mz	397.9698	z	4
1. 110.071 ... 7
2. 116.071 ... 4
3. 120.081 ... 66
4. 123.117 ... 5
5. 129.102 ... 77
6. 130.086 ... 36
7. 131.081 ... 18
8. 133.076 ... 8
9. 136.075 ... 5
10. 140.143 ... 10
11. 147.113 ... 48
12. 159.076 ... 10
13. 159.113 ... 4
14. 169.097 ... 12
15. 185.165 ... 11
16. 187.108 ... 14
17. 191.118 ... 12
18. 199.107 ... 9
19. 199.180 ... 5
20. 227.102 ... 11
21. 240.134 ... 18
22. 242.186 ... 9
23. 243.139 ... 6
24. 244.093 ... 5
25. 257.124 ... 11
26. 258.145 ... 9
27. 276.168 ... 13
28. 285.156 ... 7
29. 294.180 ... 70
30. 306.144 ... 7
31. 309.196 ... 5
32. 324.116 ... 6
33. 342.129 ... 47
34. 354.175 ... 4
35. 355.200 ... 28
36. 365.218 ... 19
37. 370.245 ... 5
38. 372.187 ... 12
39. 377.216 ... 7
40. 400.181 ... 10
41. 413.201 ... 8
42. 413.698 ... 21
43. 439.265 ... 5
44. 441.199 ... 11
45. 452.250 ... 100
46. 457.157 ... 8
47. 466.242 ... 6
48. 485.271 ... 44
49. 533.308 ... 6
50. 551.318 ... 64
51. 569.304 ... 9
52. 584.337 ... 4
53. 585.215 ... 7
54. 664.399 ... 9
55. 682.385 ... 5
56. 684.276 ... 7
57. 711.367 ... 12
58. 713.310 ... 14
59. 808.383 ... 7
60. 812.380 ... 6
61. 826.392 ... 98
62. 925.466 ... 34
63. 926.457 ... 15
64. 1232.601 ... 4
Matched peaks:
y1	147.113
y2	294.180
y3	365.218
y4	452.250
y5	551.318
y6	664.399
b2	242.186
b4	370.245
b5	485.271
b5++	243.139
b7	711.367
b8	826.392
b8++	413.698
b9	925.466
b11++	569.304
y1-H2O	129.102
y1-NH3	130.086
y2-H2O	276.168
y5-H2O	533.308
b8-H2O	808.383
SA-CO internal	131.081
SA internal	159.076
VS-CO internal	159.113
VS-H2O internal	169.097
VS internal	187.108
PE-CO internal	199.107
PE internal	227.102
VSA-H2O internal	240.134
GAD internal	244.093
VSA internal	258.145
SAF internal	306.144
DPE-H2O internal	324.116
DPE internal	342.129
KGAD internal	372.187
PEDV internal	441.199
DPED internal	457.157
imm. F	120.081
Match: LKGADPEDVIVSAFK (secure, 99%)
Mods: none
Elemental formula: C72H117N17O23
Theoretical neutral mass: 1587.8508 Da
Order taken from the database: L1-K2, G3-A4, P6-E7

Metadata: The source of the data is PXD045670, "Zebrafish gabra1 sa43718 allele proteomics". Taxon: Danio rerio. Experimental condition: material: whole brain homogenate. The peptides result from digestion with trypsin. Spectrometer: Q Exactive.